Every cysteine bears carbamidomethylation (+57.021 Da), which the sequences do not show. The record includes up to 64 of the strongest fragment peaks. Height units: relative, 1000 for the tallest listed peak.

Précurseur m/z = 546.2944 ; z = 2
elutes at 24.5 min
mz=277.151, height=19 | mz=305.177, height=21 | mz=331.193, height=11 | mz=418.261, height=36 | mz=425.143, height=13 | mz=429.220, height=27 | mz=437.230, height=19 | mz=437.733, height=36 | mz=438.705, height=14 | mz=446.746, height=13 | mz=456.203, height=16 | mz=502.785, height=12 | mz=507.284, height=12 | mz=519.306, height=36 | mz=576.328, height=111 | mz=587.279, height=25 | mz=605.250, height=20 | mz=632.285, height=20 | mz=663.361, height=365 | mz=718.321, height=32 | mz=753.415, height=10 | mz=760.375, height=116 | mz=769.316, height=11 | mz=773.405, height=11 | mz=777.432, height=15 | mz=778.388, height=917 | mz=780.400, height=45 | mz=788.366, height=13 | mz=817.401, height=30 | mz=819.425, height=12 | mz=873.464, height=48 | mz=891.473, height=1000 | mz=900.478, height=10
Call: SLLDSGTLGTK (high, 99%)
Formula: C46H82N12O18
Cleavages seen: 8 of 10
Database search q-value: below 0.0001
Source protein: Ubiquitin-activating enzyme E1 1 (PDIGIT_LOCUS1867, A0A9W4U4U1)
Taxon: Periconia digitata
Observed mass: 1090.574 Da
Ions assigned: y3 = 305.177; y4 = 418.261; y9-H2O(2+) = 437.230; y9-NH3(2+) = 437.733; y10(2+) = 502.785; y5 = 519.306; y6 = 576.328; y7 = 663.361; y8-H2O = 760.375; y8 = 778.388; y9-H2O = 873.464; y9 = 891.473

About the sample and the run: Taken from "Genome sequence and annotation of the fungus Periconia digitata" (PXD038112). Material from Periconia digitata was analysed. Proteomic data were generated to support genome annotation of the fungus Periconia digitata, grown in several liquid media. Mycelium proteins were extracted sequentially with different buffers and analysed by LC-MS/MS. Recorded for this sample: strain: Y3 (CNCM I-4278); material: mycelium. enzyme=trypsin. Analysis was carried out on timsTOF Pro.